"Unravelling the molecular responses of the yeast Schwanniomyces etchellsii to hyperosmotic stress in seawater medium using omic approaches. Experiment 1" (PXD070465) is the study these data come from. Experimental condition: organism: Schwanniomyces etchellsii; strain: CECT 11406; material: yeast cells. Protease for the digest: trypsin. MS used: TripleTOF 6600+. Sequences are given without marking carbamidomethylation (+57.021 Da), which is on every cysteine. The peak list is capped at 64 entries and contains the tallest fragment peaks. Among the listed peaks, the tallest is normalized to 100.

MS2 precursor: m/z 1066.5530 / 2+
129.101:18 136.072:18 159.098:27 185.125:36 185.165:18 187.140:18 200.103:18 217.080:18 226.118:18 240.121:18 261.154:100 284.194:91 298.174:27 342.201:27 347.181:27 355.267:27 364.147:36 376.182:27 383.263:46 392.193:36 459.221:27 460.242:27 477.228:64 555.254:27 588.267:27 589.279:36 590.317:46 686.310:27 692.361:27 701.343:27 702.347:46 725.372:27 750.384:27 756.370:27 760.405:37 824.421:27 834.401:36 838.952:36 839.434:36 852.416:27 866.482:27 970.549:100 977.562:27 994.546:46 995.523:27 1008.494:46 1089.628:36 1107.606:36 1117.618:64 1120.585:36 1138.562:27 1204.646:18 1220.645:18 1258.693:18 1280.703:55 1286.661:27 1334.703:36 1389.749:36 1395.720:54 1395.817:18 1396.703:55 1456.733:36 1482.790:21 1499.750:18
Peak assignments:
129.101,y1-H2O
261.154,y2
284.194,int ALV
364.147,int FTD
376.182,y3
459.221,b4-H2O
477.228,b4
590.317,b5
760.405,y7
824.421,a7
834.401,b7-H2O
852.416,b7
970.549,y9
1117.618,y10
1280.703,y11
1395.720,y12
ID: LFTDLFDYFPITALVDNK
Chance of being right: 99%
Also possible: none close
Modifications: none
Molecular formula: C103H150N20O29
Monoisotopic mass: 2131.0878 Da
Intensity explained: 37%
Backbone bonds with an ion: 9 of 17
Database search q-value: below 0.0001
Observed mass: 2131.091 Da
Order not fixed by the main ion series: L1-D4, P10-I11, T12-V15, N17-K18